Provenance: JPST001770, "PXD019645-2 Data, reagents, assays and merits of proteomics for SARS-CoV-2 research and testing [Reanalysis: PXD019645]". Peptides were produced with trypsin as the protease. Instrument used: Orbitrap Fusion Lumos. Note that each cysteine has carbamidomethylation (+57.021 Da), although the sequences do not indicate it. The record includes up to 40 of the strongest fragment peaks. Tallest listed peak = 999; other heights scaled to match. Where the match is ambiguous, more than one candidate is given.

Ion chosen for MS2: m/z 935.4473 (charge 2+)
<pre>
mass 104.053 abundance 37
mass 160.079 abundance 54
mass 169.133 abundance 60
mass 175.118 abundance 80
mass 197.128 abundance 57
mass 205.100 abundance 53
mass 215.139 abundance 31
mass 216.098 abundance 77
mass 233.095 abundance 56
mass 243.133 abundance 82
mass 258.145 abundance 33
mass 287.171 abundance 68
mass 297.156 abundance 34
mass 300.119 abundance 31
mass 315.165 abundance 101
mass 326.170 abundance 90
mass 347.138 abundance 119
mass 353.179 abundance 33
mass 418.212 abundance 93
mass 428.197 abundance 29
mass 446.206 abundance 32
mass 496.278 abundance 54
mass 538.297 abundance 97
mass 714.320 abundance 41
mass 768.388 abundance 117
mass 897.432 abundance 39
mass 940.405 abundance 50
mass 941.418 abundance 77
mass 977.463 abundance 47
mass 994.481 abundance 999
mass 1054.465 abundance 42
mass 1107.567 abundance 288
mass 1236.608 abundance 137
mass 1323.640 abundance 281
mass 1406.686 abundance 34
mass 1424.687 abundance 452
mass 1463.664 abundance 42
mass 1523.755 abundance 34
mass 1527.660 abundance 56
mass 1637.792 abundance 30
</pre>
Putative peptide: MTGGVTSELPETEYSLR - 99%
Modifications: none; Molecular formula: C79H128N20O30S; Theoretical neutral mass: 1868.8826 Da; Error: -1.4 ppm; Bonds covered: 11 of 16; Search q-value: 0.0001; Observed mass: 1868.880 Da
Fragment assignments:
m/z 175.118: y1
m/z 538.297: y4
m/z 768.388: y6
m/z 897.432: y7
m/z 994.481: y8
m/z 1107.567: y9
m/z 1236.608: y10
m/z 1323.640: y11
m/z 1424.687: y12
m/z 1523.755: y13
m/z 1637.792: y15
m/z 233.095: b2
m/z 347.138: b4
m/z 446.206: b5
m/z 977.463: y8-NH3
m/z 1406.686: y12-H2O
m/z 428.197: b5-H2O
m/z 205.100: a2
m/z 418.212: a5
m/z 215.139: internal EL-CO
m/z 216.098: internal TGG
m/z 243.133: internal EL
m/z 258.145: internal GVT
m/z 315.165: internal TGGV
m/z 104.053: immonium M